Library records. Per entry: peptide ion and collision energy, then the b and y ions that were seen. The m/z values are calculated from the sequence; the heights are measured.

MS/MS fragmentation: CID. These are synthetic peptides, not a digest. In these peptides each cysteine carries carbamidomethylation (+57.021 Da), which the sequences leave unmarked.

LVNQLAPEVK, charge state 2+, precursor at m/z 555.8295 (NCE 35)
213.160 <112> b2; 246.181 <79> y2; 272.160 <2> y5^2;
327.203 <64> b3; 375.224 <15> y3; 392.732 <9> y7^2;
449.753 <556> y8^2; 455.261 <137> b4; 472.277 <999> y4;
499.287 <51> y9^2; 543.314 <580> y5; 568.345 <263> b5;
639.382 <449> b6; 656.398 <461> y6; 736.435 <16> b7;
784.456 <140> y7; 865.478 <65> b8; 898.499 <584> y8;
964.546 <101> b9; 997.568 <14> y9

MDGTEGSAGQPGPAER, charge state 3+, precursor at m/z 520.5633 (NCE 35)
175.119 <17> y1; 236.629 <16> y4^2; 247.075 <18> b2;
265.140 <6> y5^2; 304.096 <30> b3; 304.162 <30> y2;
313.666 <969> y6^2; 375.199 <24> y3; 377.696 <12> y7^2;
405.144 <24> b4; 406.206 <37> y8^2; 441.725 <121> y9^2;
472.251 <122> y4; 485.241 <59> y10^2; 513.752 <574> y11^2;
529.273 <83> y5; 534.186 <28> b5; 591.208 <4> b6;
626.326 <999> y6; 657.308 <42> y14^2; 714.821 <45> y15^2;
749.277 <23> b8; 806.299 <14> b9; 811.406 <6> y8;
882.443 <5> y9; 934.357 <88> b10

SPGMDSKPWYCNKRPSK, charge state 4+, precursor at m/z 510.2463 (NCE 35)
147.113 <3> y1; 166.102 <3> y3^2; 185.092 <43> b2;
205.803 <1> y5^3; 234.145 <5> y2; 242.114 <18> b3;
243.817 <8> y6^3; 244.153 <8> y4^2; 297.161 <10> y7^3;
308.200 <4> y5^2; 331.198 <13> y3; 351.515 <7> y8^3;
352.158 <11> b7^2; 365.222 <3> y6^2; 373.154 <18> b4;
445.237 <12> y7^2; 445.892 <134> y10^3; 487.299 <33> y4;
488.591 <999> y11^3; 517.601 <78> y12^3; 517.896 <78> b13^3;
526.769 <24> y8^2; 555.944 <132> y13^3; 569.929 <16> b14^3;
575.213 <21> b6; 575.255 <21> b10^2; 599.624 <165> y14^3;
602.280 <22> b15^3; 615.394 <16> y5; 631.291 <26> b16^3;
655.271 <28> b11^2; 668.335 <326> y10^2; 703.308 <23> b7;
729.437 <7> y6; 732.382 <10> y11^2; 775.898 <14> y12^2;
776.340 <19> b13^2; 800.361 <2> b8; 833.412 <26> y13^2;
854.390 <4> b14^2; 889.467 <3> y7; 986.440 <1> b9;
1052.531 <1> y8

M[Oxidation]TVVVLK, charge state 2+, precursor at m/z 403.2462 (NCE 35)
147.113 <294> y1; 229.670 <15> y4^2; 249.090 <428> b2;
260.197 <285> y2; 279.205 <28> y5^2; 329.729 <8> y6^2;
348.159 <786> b3; 359.265 <410> y3; 447.227 <108> b4;
458.334 <797> y4; 546.296 <122> b5; 557.402 <999> y5;
658.450 <228> y6; 659.380 <199> b6

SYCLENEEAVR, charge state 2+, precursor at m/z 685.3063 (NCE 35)
251.103 <35> b2; 274.187 <106> y2; 302.158 <1> y5^2;
345.224 <109> y3; 359.180 <1> y6^2; 411.133 <159> b3;
474.267 <185> y4; 480.243 <25> y8^2; 524.217 <90> b4;
560.259 <999> y9^2; 603.310 <105> y5; 641.790 <32> y10^2;
653.260 <119> b5; 717.353 <317> y6; 767.303 <37> b6;
846.395 <427> y7; 896.345 <60> b7; 959.479 <363> y8;
1025.388 <64> b8; 1096.425 <61> b9; 1119.510 <192> y9;
1195.494 <220> b10

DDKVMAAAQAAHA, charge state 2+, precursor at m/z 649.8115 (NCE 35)
227.114 <70> y2; 231.061 <6> b2; 298.151 <35> y3;
320.164 <1> y7^2; 355.683 <3> y8^2; 359.156 <97> b3;
366.173 <3> b7^2; 369.188 <68> y4; 421.203 <3> y9^2;
458.225 <392> b4; 465.721 <5> b9^2; 470.737 <3> y10^2;
497.247 <82> y5; 501.240 <31> b10^2; 534.785 <216> y11^2;
568.284 <270> y6; 589.265 <171> b5; 592.298 <297> y12^2;
605.288 <202> b12^2; 639.321 <225> y7; 660.302 <109> b6;
710.358 <439> y8; 731.339 <152> b7; 802.376 <98> b8;
841.398 <999> y9; 930.435 <66> b9; 940.467 <385> y10;
1001.472 <40> b10; 1068.562 <6> y11; 1072.509 <128> b11;
1183.589 <1> y12; 1209.568 <1> b12

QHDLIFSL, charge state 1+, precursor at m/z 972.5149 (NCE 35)
366.202 <27> y3; 381.152 <41> b3; 479.286 <38> y4;
494.236 <160> b4; 592.370 <58> y5; 607.320 <777> b5;
707.397 <49> y6; 754.388 <999> b6; 841.420 <728> b7;
844.456 <37> y7